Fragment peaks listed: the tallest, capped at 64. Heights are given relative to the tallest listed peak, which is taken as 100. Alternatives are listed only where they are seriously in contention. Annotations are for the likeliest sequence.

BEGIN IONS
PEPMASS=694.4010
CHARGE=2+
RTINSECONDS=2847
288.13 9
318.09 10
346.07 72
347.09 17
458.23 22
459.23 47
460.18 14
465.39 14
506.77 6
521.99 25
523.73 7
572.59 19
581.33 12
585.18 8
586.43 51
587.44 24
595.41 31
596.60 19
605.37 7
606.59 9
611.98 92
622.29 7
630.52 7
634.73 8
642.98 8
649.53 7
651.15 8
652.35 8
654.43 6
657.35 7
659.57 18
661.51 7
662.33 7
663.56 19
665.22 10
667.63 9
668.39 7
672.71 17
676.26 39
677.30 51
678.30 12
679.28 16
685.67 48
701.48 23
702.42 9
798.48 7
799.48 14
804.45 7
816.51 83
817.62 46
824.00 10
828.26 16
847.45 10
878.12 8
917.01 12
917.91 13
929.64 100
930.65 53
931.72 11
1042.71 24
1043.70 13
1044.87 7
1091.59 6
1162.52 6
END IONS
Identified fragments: 288.13 y(2); 458.23 y(4); 586.43 y(5); 701.48 y(6); 816.51 y(7); 929.64 y(8); 465.39 y(8)(2+); 1042.71 y(9); 521.99 y(9)(2+); 595.41 y(10)(2+); 346.07 b(3); 459.23 b(4); 572.59 b(5); 798.48 y(7)-H2O; 799.48 y(7)-NH3; 318.09 a(3); 685.67 prec-H2O(2+); 460.18 b(4)+i; 587.44 y(5)+i; 702.42 y(6)+i; 817.62 y(7)+i; 930.65 y(8)+i; 1043.70 y(9)+i
Top candidate: [+27.9949]-GLFIIDDKGILR 85%
Mods: formylation on the N-terminus
Chemical formula: C64H106N16O18
Calculated monoisotopic mass: 1386.7871 Da
Precursor mass error: +0.2 ppm
Share of listed intensity explained: 57%
Cleavages seen: 8 of 11
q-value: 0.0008
Neutral mass: 1386.787 Da

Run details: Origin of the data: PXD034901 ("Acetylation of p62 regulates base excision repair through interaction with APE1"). Species of origin: Homo sapiens. The sample: material: cells; genotype: Flag-p62 K264Q (acetylation-mimic) expression; treatment: pull-down bait Flag-p62-K264Q; extract: Flag-M2 affinity purification. Proteolytic enzyme: trypsin. Tandem mass spectra were obtained on LTQ Orbitrap Elite by means of CID fragmentation. Fragment masses are of low resolution, good to about 0.5 m/z.